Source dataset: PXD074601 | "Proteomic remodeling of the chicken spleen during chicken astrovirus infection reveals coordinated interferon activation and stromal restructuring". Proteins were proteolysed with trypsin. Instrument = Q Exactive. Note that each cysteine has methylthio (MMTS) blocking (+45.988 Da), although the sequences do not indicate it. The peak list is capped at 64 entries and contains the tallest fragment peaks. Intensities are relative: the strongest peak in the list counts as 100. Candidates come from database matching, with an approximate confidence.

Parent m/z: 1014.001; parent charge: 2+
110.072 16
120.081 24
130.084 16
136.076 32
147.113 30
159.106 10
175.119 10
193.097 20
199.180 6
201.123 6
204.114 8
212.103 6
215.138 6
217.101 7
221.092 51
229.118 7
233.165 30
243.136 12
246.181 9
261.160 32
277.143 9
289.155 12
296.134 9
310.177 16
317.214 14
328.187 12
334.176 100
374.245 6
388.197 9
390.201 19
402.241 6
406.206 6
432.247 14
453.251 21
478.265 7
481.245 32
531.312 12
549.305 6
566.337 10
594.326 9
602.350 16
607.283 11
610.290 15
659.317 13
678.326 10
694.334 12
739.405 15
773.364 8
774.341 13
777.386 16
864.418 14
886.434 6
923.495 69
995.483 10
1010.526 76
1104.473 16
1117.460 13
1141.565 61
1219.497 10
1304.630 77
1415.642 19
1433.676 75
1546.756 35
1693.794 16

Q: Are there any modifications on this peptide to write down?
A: No reportable modification.

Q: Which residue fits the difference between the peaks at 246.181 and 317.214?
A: A difference of 71.033 is observed; it matches alanine (A), residue mass 71.037.

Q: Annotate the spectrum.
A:
147.113 y1 +K
246.181 y2 +V
317.214 y3 +A
432.247 y4 +D
531.312 y5 +V
602.350 y6 +A
739.405 y7 +H
923.495 y9 +PS
1010.526 y10 +S
1141.565 y11 +M
1304.630 y12 +Y
1433.676 y13 +E
1546.756 y14 +L
221.092 b2 +GY
334.176 b3 +I
481.245 b4 +F
594.326 b5 +L
886.434 b7 +EY
130.084 y1-NH3
193.097 a2
453.251 a4
566.337 a5
215.138 LE-CO internal
233.165 IF-CO internal
243.136 LE internal
261.160 IF internal
296.134 SHA internal
374.245 IFL internal
390.201 FLE internal
607.283 PSHAVD internal
110.072 immonium H
120.081 immonium F
136.076 immonium Y

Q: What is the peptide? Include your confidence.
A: GYIFLEYMSPSHAVDAVK [0.99]